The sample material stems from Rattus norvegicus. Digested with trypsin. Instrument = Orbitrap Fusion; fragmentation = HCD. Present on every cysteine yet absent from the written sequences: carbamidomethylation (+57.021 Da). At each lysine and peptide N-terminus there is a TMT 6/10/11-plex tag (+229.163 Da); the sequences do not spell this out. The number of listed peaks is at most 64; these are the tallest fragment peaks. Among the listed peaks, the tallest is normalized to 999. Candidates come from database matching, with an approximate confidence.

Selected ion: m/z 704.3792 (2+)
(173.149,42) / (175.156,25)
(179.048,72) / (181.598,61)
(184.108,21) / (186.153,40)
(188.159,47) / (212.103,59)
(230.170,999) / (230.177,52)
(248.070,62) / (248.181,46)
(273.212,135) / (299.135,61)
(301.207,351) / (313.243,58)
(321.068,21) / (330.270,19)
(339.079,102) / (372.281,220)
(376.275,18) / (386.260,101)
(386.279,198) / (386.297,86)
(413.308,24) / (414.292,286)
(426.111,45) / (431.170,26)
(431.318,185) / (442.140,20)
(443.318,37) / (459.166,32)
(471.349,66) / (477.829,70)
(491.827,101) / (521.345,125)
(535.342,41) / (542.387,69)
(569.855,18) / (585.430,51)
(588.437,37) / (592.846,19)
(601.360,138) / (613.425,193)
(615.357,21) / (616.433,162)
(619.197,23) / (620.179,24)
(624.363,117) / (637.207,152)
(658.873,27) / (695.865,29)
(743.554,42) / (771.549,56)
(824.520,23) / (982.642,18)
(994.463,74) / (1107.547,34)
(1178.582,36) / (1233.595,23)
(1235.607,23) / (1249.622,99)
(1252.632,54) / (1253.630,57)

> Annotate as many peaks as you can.
y1 at 179.048; whole tag at 230.170; a1 at 273.212; int. PNS at 299.135; b1 at 301.207; y2-H2O at 321.068; y2 at 339.079; a2 at 386.297; b2 at 414.292; y3 at 426.111; int. PNSC at 459.166; b5++ at 491.827; b6++ at 535.342; b7++ at 615.357; y5-H2O at 619.197; y5-NH3 at 620.179; y5 at 637.207; parent-NH3++ at 695.865; a3 at 743.554; b3 at 771.549; b5 at 982.642; y6 at 994.463; y7 at 1107.547

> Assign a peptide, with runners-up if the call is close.
ALKPNSCC [secure, 99%]

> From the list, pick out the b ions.
b1, b2, b3, b5, b6 and b7.

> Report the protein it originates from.
Uroporphyrinogen III synthase (Uros, Q5XIF2), residues 266 to 273.

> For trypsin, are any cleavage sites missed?
No site was missed.